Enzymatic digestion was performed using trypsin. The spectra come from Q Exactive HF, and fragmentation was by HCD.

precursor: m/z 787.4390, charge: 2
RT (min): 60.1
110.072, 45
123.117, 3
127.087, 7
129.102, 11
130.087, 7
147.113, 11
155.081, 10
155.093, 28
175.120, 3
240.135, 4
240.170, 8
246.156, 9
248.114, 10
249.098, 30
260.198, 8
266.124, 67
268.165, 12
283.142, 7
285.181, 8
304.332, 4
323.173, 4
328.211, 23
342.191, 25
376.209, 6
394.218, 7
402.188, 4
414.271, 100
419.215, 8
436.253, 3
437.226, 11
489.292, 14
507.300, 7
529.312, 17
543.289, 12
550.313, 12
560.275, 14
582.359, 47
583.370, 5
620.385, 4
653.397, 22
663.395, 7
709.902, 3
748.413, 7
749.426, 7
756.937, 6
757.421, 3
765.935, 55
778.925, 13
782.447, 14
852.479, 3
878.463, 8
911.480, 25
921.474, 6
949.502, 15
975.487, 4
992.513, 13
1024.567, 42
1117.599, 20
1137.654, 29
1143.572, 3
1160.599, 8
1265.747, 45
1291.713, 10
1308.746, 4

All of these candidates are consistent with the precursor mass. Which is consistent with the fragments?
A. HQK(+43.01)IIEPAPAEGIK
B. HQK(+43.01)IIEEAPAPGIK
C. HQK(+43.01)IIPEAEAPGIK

The answer is B, HQK(+43.01)IIEEAPAPGIK. b and y ion matches: 11 for A, 17 for B and 12 for C.

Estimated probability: 90%
Marked peaks:
- y1 +K, 147.11
- y2 +I, 260.20
- y4 +PG, 414.27
- y6 +PA, 582.36
- y7 +A, 653.40
- y8 +E, 782.45
- y9 +E, 911.48
- y10 +I, 1024.57
- y11 +I, 1137.65
- y12 +K(+43.01), 1308.75
- b2 +HQ, 266.12
- b3 +K(+43.01), 437.23
- b4 +I, 550.31
- b5 +I, 663.40
- b7 +EE, 921.47
- b8 +A, 992.51
- b10 +PA, 1160.60
- y1-H2O, 129.10
- y1-NH3, 130.09
- y12-NH3, 1291.71
- y13-H2O^2, 709.90
- b2-H2O, 248.11
- b2-NH3, 249.10
- b3-H2O, 419.22
- b8-NH3, 975.49
- b10-NH3, 1143.57
- precursor-NH3^2, 778.93
- int. PG-CO, 127.09
- int. PG, 155.08
- int. APA, 240.14
- int. PGI, 268.17
- int. PAPG, 323.17
- int. PAPGI, 436.25
- imm H, 110.07